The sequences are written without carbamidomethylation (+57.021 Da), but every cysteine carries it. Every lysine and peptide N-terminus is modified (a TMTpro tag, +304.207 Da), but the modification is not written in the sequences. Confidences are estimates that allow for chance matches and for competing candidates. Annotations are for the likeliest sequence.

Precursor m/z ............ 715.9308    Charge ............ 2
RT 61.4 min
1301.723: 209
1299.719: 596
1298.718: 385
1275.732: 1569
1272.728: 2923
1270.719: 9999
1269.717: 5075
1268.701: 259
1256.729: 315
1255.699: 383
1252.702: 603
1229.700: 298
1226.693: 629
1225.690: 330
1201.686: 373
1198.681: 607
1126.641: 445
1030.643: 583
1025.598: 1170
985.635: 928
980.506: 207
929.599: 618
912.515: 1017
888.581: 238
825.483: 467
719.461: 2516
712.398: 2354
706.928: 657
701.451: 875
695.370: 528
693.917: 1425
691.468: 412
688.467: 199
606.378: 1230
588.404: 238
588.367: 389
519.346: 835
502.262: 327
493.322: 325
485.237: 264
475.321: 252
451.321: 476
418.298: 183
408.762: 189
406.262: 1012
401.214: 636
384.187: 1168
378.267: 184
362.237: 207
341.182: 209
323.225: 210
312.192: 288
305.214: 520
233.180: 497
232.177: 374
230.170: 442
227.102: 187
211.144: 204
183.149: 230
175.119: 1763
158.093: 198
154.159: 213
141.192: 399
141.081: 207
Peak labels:
y1 +R	175.119
y3 +PE	401.214
y4 +T	502.262
y6 +PI	712.398
y7 +I	825.483
y8 +S	912.515
y9 +L	1025.598
b1 +T	406.262
b2 +L	519.346
b3 +S	606.378
b4 +I	719.461
b6 +PI	929.599
b7 +T	1030.643
y1-NH3	158.093
y3-NH3	384.187
y4-NH3	485.237
y6-NH3	695.370
b3-H2O	588.367
b4-H2O	701.451
a1	378.267
a4	691.468
p-H2O^2	706.928
internal PIT	312.192
whole tag	305.214
Proposed peptides:
1) TLSIPITPER | 99%
Theoretical neutral mass: 1429.8465 Da
Intensity explained: 38%
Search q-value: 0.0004
Protein's organism: Mus musculus
Order taken from the database: P5-I6, P8-E9

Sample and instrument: Organism of origin: Mus musculus. The sample: extract: streptavidin-enriched biotinylated proteins; fraction: fraction 10. enzyme=trypsin. Spectra were acquired by HCD fragmentation.